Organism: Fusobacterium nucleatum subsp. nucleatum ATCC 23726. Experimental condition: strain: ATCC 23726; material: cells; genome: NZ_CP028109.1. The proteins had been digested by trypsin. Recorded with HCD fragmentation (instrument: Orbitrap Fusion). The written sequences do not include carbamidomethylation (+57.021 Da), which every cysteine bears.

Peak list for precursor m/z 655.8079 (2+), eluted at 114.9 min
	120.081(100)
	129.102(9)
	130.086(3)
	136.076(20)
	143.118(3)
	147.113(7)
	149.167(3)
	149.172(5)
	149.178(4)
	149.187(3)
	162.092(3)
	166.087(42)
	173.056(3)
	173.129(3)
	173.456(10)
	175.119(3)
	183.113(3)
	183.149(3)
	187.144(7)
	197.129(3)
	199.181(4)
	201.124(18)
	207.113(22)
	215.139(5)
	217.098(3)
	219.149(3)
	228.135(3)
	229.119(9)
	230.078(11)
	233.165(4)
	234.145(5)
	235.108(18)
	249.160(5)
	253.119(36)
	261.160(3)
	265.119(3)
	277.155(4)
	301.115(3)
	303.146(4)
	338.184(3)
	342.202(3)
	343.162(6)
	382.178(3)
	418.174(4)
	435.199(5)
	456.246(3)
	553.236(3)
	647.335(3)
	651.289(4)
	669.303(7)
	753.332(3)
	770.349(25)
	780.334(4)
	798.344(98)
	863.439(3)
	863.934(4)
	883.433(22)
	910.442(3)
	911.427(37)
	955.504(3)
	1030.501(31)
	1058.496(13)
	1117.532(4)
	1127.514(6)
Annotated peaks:
y1 +F	166.09
y2 +S	253.12
b3 +YRD	435.20
b5 +FS	669.30
b6 +E	798.34
b7 +I	911.43
b8 +F	1058.50
y2-H2O	235.11
y3-H2O	382.18
b2-NH3	303.15
b3-NH3	418.17
b5-H2O	651.29
b6-H2O	780.33
b9-H2O	1127.51
a6	770.35
a7	883.43
a8	1030.50
int. IF-CO	233.17
int. IF	261.16
immonium F	120.08
immonium Y	136.08
What it could be: {"YRDFSEIFSF": "99%"}
Molecular formula: C63H83N13O18; Bonds covered: 6 of 9; From protein: UbiD family decarboxylase (HMPREF0397_1769, D5REY4); Residues: 1481-1490; Neutral mass: 1309.601 Da